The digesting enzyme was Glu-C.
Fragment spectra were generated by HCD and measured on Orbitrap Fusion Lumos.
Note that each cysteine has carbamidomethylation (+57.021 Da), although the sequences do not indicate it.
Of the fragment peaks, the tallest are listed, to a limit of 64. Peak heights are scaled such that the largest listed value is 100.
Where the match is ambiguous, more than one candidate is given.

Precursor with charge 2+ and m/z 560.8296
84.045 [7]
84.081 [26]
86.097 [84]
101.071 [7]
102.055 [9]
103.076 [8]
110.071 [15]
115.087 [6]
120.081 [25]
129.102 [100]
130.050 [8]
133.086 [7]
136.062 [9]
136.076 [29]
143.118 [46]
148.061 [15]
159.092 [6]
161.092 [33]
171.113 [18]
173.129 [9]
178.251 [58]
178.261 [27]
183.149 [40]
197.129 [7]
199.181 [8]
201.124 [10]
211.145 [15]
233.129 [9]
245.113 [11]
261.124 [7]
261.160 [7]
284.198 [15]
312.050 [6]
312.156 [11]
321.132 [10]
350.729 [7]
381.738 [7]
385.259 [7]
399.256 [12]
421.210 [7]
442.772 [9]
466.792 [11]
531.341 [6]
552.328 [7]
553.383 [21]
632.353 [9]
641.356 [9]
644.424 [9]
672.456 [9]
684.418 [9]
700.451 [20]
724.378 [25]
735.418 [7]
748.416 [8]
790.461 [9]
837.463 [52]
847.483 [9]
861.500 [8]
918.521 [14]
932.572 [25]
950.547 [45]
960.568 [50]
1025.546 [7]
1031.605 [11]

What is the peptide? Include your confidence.
  GLLLRFPYAA	confident

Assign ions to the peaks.
86.097 (imm(L/I)), 120.081 (imm(F)), 136.076 (imm(Y)), 143.118 (a2), 161.092 (y2), 171.113 (b2), 233.129 (internal-PY-CO), 261.124 (internal-PY), 284.198 (b3), 350.729 (b6^2), 399.256 (b7^2), 421.210 (y4), 553.383 (b5), 672.456 (a6), 700.451 (b6), 724.378 (y6), 837.463 (y7), 932.572 (a8), 950.547 (y8), 960.568 (b8), 1031.605 (b9)

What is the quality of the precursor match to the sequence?
The calculated m/z equals 560.8293; accordingly, the error equals +0.5 ppm.

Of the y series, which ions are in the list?
y2, y4, y6, y7 and y8.

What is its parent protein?
Amino acid transporter heavy chain SLC3A2 (SLC3A2, P08195), residues 621 to 630.